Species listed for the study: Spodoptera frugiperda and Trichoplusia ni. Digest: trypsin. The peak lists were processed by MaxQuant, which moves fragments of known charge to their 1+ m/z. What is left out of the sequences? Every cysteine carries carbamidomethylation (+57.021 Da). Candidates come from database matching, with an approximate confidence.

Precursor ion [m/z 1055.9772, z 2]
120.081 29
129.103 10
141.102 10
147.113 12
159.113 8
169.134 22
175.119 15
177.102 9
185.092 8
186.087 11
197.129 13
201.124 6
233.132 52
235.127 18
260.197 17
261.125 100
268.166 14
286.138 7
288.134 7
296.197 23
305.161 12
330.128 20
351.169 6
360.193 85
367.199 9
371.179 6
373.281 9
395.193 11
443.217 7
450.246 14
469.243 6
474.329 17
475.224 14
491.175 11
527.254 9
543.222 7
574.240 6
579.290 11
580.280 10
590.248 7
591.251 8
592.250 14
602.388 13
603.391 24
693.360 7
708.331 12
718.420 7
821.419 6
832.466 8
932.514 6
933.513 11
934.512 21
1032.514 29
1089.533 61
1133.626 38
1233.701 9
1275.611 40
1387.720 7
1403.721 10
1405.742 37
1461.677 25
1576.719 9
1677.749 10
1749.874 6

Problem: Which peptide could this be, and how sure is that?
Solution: GAGFTTDGEWGPNLEEFQR
Conf.: high

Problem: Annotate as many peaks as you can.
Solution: 120.08 [immonium F], 175.12 [y1], 186.09 [b3], 450.25 [y3], 579.29 [y4], 708.33 [y5], 821.42 [y6], 1032.51 [y8], 1089.53 [y9], 1275.61 [y10], 1461.68 [y12], 1677.75 [y14]

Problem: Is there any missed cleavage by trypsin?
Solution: No missed cleavages.

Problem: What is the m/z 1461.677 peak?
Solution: Ion y12 is the peak at m/z 1461.677: the last 12 residues (GEWGPNLEEFQR), charge 1+.

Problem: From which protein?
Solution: Ero1-like protein isoform X1 (LOC118266760, A0A9R0D0L4, Spodoptera frugiperda), residues 281 to 299 (shared; other genes: 1).